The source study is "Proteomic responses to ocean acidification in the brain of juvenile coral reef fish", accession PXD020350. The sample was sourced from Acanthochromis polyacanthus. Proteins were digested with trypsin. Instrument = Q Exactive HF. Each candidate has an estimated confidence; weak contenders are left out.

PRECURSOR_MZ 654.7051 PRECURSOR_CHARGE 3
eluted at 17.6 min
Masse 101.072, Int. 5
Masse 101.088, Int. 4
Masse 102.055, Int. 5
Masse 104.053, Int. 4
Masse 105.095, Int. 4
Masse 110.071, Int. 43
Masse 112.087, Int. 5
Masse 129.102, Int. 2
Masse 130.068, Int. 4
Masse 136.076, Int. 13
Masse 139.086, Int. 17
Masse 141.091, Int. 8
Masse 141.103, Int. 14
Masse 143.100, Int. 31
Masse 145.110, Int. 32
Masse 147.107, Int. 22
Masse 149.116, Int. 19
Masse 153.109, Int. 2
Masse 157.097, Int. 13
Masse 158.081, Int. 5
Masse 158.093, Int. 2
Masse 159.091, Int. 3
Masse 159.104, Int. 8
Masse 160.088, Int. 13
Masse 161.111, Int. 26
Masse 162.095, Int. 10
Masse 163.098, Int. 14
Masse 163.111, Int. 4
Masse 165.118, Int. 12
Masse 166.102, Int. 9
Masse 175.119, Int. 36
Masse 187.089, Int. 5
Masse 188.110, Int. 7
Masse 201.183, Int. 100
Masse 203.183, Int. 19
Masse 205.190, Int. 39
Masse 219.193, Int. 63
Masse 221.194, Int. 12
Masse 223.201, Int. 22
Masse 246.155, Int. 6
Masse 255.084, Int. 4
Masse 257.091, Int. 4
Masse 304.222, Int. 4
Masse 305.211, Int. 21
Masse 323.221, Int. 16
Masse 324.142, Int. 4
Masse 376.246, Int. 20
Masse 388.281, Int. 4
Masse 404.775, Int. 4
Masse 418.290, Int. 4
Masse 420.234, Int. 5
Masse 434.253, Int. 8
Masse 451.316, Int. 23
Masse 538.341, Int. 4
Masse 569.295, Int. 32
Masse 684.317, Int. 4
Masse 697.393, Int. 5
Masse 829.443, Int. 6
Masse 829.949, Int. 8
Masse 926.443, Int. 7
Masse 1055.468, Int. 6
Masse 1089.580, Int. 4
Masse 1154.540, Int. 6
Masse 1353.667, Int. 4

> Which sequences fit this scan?
[+304.2054]-AK[+304.2054]VELEDWHAR [near certain, 99%]

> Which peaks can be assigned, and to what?
y1	175.119
y2	246.155
y4	569.295
y5	684.317
y7	926.443
y8	1055.468
y9	1154.540
b1	376.246
b2^2	404.775
y1-NH3	158.093
imm. E	102.055
imm. H	110.071
imm. R-NH3	112.087
imm. W	159.091
tag ion	305.211